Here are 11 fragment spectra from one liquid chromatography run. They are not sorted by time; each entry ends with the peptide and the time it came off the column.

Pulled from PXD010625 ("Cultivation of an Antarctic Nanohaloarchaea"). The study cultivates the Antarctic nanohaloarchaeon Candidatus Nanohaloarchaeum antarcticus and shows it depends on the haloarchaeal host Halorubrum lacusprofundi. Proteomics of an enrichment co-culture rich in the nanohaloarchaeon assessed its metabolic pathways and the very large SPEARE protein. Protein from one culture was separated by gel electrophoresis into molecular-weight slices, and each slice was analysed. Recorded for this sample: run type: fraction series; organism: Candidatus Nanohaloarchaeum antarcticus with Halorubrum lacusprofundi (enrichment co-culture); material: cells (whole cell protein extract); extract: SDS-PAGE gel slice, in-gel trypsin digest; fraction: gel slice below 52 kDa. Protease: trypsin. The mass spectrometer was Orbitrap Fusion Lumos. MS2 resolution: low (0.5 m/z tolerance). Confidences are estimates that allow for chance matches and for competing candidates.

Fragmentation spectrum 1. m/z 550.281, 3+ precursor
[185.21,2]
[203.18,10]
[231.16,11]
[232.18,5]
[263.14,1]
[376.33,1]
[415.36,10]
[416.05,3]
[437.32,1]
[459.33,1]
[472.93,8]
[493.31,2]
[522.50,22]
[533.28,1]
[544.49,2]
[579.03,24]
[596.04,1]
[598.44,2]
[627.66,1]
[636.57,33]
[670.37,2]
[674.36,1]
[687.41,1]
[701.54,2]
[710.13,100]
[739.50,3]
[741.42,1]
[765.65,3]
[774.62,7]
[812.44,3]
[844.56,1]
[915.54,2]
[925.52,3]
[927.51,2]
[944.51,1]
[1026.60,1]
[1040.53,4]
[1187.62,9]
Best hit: TEFDIVDAAAIRDGR - 99%
Annotated peaks: 415.36 = y8 2+; 522.50 = y10 2+ +VD; 579.03 = y11 2+ +I; 636.57 = y12 2+ +D; 710.13 = y13 2+ +F; 774.62 = y14 2+ +E; 231.16 = b2 +TE; 493.31 = b4 +FD; 812.44 = y8-NH3; 927.51 = y9-NH3; 765.65 = y14-H2O 2+; 203.18 = a2
RT: 33.0 min

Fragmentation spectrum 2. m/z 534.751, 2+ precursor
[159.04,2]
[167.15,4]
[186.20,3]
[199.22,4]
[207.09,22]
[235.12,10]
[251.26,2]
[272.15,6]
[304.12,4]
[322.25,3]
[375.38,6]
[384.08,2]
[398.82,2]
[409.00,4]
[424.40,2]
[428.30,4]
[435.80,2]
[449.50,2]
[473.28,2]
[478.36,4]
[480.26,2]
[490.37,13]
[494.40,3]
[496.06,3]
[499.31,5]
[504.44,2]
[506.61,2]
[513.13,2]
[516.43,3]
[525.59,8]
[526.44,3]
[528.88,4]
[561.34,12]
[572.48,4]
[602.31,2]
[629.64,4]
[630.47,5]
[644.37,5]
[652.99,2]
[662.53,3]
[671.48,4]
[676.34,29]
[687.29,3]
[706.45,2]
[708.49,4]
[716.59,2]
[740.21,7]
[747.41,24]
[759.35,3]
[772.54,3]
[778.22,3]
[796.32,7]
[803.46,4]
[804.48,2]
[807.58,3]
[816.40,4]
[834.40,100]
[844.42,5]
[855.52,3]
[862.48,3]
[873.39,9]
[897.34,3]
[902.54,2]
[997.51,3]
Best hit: AYSADADVTR - 99%
Annotated peaks: 490.37 = y4; 561.34 = y5 +A; 676.34 = y6 +D; 747.41 = y7 +A; 834.40 = y8 +S; 997.51 = y9 +Y; 499.31 = y9 2+; 235.12 = b2 +AY; 322.25 = b3 +S; 473.28 = y4-NH3; 816.40 = y8-H2O; 304.12 = b3-H2O; 207.09 = a2; 480.26 = a5
RT: 22.6 min

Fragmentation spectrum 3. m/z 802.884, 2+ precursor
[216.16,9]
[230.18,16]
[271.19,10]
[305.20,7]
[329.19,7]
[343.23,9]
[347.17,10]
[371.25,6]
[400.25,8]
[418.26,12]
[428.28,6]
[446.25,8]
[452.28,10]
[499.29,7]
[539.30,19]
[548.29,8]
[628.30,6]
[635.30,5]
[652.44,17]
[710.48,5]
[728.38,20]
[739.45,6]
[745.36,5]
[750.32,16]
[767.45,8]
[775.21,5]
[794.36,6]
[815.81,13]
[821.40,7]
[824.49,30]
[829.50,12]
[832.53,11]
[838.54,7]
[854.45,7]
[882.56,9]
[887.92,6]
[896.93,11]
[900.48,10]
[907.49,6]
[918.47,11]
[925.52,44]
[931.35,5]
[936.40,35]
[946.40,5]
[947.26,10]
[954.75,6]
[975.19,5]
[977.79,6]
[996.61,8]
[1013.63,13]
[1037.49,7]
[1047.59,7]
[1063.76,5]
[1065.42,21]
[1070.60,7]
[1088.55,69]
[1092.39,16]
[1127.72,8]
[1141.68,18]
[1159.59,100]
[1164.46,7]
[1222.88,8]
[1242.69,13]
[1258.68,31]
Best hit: AGSMVAYTGDISFTGK - 99%
Annotated peaks: 305.20 = y3 +TGK; 452.28 = y4 +F; 539.30 = y5 +S; 652.44 = y6 +I; 767.45 = y7 +D; 824.49 = y8 +G; 925.52 = y9 +T; 1088.55 = y10 +Y; 1159.59 = y11 +A; 1258.68 = y12 +V; 216.16 = b3 +AGS; 347.17 = b4 +M; 446.25 = b5 +V; 838.54 = b9; 635.30 = y6-NH3; 750.32 = y7-NH3; 907.49 = y9-H2O; 1070.60 = y10-H2O; 1141.68 = y11-H2O; 329.19 = b4-H2O; 428.28 = b5-H2O; 499.29 = b6-H2O; 821.40 = b9-NH3; 418.26 = a5
RT: 33.1 min

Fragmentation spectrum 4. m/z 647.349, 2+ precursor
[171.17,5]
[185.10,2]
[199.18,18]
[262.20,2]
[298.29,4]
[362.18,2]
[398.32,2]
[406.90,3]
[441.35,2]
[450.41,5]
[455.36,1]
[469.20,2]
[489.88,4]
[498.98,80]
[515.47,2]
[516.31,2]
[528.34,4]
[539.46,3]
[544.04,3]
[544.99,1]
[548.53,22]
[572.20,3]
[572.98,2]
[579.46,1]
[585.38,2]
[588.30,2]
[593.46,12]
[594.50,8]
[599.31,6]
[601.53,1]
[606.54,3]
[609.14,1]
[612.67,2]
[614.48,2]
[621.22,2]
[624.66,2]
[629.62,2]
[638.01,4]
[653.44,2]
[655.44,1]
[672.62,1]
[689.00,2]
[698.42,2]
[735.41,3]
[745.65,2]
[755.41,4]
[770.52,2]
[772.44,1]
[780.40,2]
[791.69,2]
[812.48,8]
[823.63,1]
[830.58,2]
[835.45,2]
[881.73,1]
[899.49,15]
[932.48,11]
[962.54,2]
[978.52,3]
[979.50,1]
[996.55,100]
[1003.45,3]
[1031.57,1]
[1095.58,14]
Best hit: VVVPSGGVAHESR - 99%
Annotated peaks: 262.20 = y2 +SR; 528.34 = y4 +HE; 599.31 = y5 +A; 698.42 = y6 +V; 755.41 = y7 +G; 812.48 = y8 +G; 406.90 = y8 2+; 899.49 = y9 +S; 450.41 = y9 2+; 996.55 = y10 +P; 498.98 = y10 2+; 1095.58 = y11 +V; 548.53 = y11 2+; 199.18 = b2 +VV; 298.29 = b3 +V; 539.46 = b6 +PSG; 978.52 = y10-H2O; 171.17 = a2
RT: 23.5 min

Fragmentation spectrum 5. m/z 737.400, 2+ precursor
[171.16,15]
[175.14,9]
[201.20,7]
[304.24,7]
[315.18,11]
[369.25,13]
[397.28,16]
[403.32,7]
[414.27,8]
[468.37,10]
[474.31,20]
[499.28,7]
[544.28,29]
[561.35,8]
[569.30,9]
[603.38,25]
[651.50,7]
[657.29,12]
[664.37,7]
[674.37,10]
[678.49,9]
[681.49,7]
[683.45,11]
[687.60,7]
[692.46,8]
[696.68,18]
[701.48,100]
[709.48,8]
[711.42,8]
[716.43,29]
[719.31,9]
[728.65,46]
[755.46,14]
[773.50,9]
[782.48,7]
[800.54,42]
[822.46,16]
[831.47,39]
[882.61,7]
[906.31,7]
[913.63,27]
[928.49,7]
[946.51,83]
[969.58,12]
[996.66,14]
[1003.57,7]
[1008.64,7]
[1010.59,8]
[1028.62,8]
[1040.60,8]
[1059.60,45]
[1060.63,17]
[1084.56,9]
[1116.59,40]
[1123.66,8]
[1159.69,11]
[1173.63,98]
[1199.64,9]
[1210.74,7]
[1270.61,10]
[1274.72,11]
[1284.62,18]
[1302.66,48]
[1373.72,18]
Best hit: QADVM[Oxidation]IVPGTIVSK - 99%
Annotated peaks: 701.48 = y7; 800.54 = y8 +V; 913.63 = y9 +I; 1159.69 = y11 +VM[Oxidation]; 1274.72 = y12 +D; 315.18 = b3 +QAD; 414.27 = b4 +V; 561.35 = b5 +M[Oxidation]; 674.37 = b6 +I; 773.50 = b7 +V; 1028.62 = b10 +PGT; 683.45 = y7-H2O; 782.48 = y8-H2O; 397.28 = b4-NH3; 544.28 = b5-NH3; 657.29 = b6-NH3; 755.46 = b7-H2O; 1010.59 = b10-H2O; 1123.66 = b11-H2O; 728.65 = precursor-H2O 2+
RT: 31.6 min

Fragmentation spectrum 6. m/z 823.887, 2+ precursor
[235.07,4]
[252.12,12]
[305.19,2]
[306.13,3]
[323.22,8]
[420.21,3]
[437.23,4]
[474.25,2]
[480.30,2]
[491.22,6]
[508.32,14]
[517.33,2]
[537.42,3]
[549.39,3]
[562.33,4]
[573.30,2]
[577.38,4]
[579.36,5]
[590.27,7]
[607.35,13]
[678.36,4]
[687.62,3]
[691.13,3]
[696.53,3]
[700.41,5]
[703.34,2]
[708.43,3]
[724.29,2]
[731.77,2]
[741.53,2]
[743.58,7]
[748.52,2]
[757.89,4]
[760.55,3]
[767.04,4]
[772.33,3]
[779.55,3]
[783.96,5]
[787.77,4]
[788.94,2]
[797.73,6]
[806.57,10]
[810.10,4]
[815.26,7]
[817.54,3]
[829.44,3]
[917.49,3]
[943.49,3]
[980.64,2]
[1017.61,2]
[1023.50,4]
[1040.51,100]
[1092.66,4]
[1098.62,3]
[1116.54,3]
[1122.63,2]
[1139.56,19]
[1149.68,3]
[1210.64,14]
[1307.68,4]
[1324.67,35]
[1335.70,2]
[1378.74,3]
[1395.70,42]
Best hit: NHANAVPNEYAQYR - 99%
Annotated peaks: 537.42 = y4; 700.41 = y5 +Y; 829.44 = y6 +E; 943.49 = y7 +N; 1040.51 = y8 +P; 1139.56 = y9 +V; 1210.64 = y10 +A; 1324.67 = y11 +N; 1395.70 = y12 +A; 767.04 = y13 2+ +H; 252.12 = b2 +NH; 323.22 = b3 +A; 437.23 = b4 +N; 508.32 = b5 +A; 607.35 = b6 +V; 1023.50 = y8-NH3; 1122.63 = y9-NH3; 1307.68 = y11-NH3; 1378.74 = y12-NH3; 235.07 = b2-NH3; 305.19 = b3-H2O; 306.13 = b3-NH3; 420.21 = b4-NH3; 491.22 = b5-NH3; 590.27 = b6-NH3; 1092.66 = b10-H2O; 480.30 = a5; 579.36 = a6
RT: 24.7 min

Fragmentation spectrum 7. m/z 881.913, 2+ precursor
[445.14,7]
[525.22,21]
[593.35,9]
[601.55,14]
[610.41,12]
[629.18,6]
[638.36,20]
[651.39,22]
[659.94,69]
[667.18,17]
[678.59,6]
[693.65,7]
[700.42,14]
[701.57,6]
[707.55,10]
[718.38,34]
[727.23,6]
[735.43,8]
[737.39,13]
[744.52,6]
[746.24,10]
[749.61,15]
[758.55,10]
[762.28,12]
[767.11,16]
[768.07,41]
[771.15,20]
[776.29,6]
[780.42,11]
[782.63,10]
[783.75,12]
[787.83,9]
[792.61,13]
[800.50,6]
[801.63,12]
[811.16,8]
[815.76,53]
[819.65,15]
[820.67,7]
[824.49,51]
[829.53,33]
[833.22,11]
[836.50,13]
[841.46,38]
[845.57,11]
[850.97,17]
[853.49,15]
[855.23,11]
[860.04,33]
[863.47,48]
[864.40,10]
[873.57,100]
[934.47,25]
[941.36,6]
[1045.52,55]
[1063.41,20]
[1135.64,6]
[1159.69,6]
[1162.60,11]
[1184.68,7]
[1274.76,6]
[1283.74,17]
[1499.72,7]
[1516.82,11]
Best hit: VETDRVETDRVNTND - 99%
Annotated peaks: 718.38 = y6; 934.47 = y8 +TD; 1063.41 = y9 +E; 1162.60 = y10 +V; 659.94 = y11 2+ +R; 768.07 = y13 2+ +TD; 700.42 = b6; 829.53 = b7 +E; 1045.52 = b9 +TD; 758.55 = b13 2+; 815.76 = b14 2+ +N; 1516.82 = y13-H2O; 1184.68 = b10-NH3; 1283.74 = b11-NH3; 701.57 = b6 13C
RT: 22.2 min

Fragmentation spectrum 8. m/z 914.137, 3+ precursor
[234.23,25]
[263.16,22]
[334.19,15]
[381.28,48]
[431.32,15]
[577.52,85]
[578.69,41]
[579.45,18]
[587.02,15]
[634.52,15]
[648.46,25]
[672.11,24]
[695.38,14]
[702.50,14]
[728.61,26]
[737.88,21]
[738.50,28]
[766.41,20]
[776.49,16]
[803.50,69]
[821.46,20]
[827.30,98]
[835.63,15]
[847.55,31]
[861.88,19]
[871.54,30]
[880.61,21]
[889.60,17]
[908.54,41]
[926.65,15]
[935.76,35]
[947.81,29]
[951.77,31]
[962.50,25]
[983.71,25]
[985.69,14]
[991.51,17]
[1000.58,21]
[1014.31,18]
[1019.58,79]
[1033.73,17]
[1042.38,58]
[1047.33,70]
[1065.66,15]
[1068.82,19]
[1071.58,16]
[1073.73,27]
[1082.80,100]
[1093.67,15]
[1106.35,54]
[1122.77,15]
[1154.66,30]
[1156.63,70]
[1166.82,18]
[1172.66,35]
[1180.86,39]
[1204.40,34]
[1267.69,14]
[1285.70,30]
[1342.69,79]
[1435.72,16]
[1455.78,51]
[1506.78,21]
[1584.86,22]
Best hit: FDAPVKNVEATILGEHGDAQAPVFSK - 99%
Annotated peaks: 234.23 = y2 +SK; 381.28 = y3 +F; 577.52 = y5 +PV; 648.46 = y6 +A; 776.49 = y7 +Q; 847.55 = y8 +A; 962.50 = y9 +D; 1019.58 = y10 +G; 1156.63 = y11 +H; 1342.69 = y13 +GE; 672.11 = y13 2+; 1455.78 = y14 +L; 835.63 = y16 2+ +TI; 935.76 = y18 2+ +EA; 1042.38 = y20 2+ +NV; 695.38 = y20 3+; 1106.35 = y21 2+ +K; 737.88 = y21 3+; 1204.40 = y23 2+ +PV; 803.50 = y23 3+; 263.16 = b2 +FD; 334.19 = b3 +A; 431.32 = b4 +P; 871.54 = b8; 1000.58 = b9 +E; 1071.58 = b10 +A; 1172.66 = b11 +T; 587.02 = b11 2+; 1584.86 = b15; 947.81 = b18 2+ +HGD; 1047.33 = b20 2+ +AQ; 1082.80 = b21 2+ +A; 1180.86 = b23 2+ +PV; 926.65 = y18-H2O 2+; 1154.66 = b11-H2O; 1073.73 = b21-H2O 2+; 728.61 = y14 2+ or b14 2+; 861.88 = b16 2+ or y17-H2O 2+; 1267.69 = b12-H2O or y12-H2O; 1285.70 = y12 or b12; 908.54 = precursor-H2O 3+; 578.69 = y5 13C
RT: 35.0 min

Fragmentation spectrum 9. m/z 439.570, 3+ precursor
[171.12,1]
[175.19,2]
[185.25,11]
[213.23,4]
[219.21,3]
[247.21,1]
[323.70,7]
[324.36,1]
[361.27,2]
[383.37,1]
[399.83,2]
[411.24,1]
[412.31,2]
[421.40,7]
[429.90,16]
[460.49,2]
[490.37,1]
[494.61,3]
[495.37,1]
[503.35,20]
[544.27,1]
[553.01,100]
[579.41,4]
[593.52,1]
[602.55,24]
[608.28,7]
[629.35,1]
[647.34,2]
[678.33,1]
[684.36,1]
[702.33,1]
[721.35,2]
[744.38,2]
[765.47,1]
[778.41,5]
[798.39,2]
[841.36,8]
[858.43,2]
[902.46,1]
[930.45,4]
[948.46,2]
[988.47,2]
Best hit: LVVFPDREGER - 99%
Annotated peaks: 175.19 = y1 +R; 361.27 = y3 +GE; 323.70 = y5 2+ +RE; 858.43 = y7 +PD; 429.90 = y7 2+; 503.35 = y8 2+ +F; 553.01 = y9 2+ +V; 602.55 = y10 2+ +V; 213.23 = b2 +LV; 744.38 = y6-NH3; 841.36 = y7-NH3; 185.25 = a2
RT: 28.1 min

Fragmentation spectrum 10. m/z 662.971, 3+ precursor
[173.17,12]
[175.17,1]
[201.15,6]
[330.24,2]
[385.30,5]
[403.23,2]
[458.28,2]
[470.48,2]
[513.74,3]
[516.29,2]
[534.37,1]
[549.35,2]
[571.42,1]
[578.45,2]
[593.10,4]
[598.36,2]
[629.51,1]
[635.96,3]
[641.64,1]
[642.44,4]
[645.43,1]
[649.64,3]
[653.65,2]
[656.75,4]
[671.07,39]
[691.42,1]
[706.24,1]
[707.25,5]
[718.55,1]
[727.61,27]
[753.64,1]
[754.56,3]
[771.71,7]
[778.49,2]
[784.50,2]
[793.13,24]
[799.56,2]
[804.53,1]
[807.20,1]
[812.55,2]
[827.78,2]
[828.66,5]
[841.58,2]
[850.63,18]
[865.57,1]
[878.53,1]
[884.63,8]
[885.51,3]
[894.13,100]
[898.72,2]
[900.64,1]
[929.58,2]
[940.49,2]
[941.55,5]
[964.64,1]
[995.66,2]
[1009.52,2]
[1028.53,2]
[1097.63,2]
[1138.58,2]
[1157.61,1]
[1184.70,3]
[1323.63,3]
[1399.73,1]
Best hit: SLSDMIGQESGERYQMR - 99%
Annotated peaks: 513.74 = y8 2+; 578.45 = y9 2+ +E; 642.44 = y10 2+ +Q; 671.07 = y11 2+ +G; 727.61 = y12 2+ +I; 793.13 = y13 2+ +M; 850.63 = y14 2+ +D; 894.13 = y15 2+ +S; 201.15 = b2 +SL; 1009.52 = y8-NH3; 1138.58 = y9-NH3; 1323.63 = y11-NH3; 941.55 = y16-H2O 2+; 385.30 = b4-H2O; 173.17 = a2
RT: 30.6 min

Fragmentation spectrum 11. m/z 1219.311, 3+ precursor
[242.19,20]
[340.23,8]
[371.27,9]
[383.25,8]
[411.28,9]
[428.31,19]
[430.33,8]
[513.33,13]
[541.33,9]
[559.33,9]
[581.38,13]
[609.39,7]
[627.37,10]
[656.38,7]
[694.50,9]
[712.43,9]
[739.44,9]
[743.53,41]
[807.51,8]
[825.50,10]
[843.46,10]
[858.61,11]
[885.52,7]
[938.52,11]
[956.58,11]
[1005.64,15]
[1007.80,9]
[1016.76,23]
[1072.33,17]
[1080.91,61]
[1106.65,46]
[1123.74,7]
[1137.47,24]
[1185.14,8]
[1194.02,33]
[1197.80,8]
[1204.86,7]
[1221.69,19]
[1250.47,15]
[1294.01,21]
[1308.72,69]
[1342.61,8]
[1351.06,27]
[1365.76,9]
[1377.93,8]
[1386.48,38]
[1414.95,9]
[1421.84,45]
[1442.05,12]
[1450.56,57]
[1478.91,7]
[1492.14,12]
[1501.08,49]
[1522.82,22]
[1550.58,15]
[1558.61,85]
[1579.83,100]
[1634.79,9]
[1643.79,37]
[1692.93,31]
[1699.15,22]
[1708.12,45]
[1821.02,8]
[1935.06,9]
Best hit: LQEGIDTGAANSILIKPNQIGTLSDTFDAIELAAR - 99%
Annotated peaks: 430.33 = y4; 559.33 = y5 +E; 743.53 = y7 +AI; 858.61 = y8 +D; 1005.64 = y9 +F; 1106.65 = y10 +T; 1221.69 = y11 +D; 1308.72 = y12 +S; 1522.82 = y14 +TL; 1579.83 = y15 +G; 1692.93 = y16 +I; 1821.02 = y17 +Q; 1935.06 = y18 +N; 1016.76 = y19 2+ +P; 1080.91 = y20 2+ +K; 1137.47 = y21 2+ +I; 1194.02 = y22 2+ +L; 1250.47 = y23 2+ +I; 1294.01 = y24 2+ +S; 1351.06 = y25 2+ +N; 1386.48 = y26 2+ +A; 1450.56 = y28 2+ +GA; 1501.08 = y29 2+ +T; 1558.61 = y30 2+ +D; 1643.79 = y32 2+ +GI; 1708.12 = y33 2+ +E; 242.19 = b2 +LQ; 371.27 = b3 +E; 428.31 = b4 +G; 541.33 = b5 +I; 656.38 = b6 +D; 885.52 = b9 +TGA; 956.58 = b10 +A; 1007.80 = y19-H2O 2+; 1699.15 = y33-H2O 2+; 411.28 = b4-NH3; 739.44 = b7-H2O; 938.52 = b10-H2O; 1365.76 = b14-H2O; 1478.91 = b15-H2O; 513.33 = a5; 1421.84 = y13 or y27 2+
RT: 41.7 min